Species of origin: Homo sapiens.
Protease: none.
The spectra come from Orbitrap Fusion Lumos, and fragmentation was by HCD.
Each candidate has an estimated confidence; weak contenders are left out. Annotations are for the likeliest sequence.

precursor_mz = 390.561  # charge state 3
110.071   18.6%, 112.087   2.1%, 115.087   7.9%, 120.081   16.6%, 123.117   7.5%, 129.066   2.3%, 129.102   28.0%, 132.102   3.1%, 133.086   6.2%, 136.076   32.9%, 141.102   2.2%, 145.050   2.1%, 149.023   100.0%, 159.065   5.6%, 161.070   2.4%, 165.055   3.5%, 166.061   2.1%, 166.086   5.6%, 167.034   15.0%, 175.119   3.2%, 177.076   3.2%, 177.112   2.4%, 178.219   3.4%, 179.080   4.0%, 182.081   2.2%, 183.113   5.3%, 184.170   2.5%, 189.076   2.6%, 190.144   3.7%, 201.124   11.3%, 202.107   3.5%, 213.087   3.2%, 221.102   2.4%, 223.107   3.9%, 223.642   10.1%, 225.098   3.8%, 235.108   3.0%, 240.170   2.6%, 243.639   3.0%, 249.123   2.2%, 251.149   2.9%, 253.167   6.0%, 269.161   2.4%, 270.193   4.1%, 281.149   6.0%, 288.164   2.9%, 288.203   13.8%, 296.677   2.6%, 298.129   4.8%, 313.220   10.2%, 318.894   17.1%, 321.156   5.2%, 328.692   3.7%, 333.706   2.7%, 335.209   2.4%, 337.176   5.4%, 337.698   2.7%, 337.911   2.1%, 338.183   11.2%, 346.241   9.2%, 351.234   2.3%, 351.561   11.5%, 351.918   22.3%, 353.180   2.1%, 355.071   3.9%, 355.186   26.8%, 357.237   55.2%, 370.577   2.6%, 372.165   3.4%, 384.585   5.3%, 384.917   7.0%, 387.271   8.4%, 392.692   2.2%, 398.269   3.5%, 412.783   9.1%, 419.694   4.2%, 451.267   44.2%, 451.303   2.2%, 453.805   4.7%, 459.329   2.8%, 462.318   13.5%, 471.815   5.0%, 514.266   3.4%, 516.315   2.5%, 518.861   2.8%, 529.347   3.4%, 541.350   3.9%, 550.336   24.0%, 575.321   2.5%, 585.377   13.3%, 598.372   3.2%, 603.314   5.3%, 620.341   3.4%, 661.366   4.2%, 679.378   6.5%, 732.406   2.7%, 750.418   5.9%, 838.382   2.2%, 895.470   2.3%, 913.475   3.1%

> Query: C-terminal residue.
Residue: tyrosine (Y).

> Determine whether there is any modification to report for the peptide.
No modification to report.

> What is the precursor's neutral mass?
It comes to 1168.661 Da, via (m/z − 1.00728) × 3.

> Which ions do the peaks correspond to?
- imm R-NH3, 112.087
- b2 2+, 129.102
- imm Y, 136.076
- y1, 182.081
- b2-NH3, 240.170
- y2-NH3, 321.156
- y2, 338.183
- y3, 451.267
- y4, 550.336
- b5-NH3, 603.314
- b5, 620.341
- y5-H2O, 661.366
- y5, 679.378
- y6-H2O, 732.406
- y6, 750.418
- y7-H2O, 895.470
- y7, 913.475

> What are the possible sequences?
KKYAEVLRY (99%)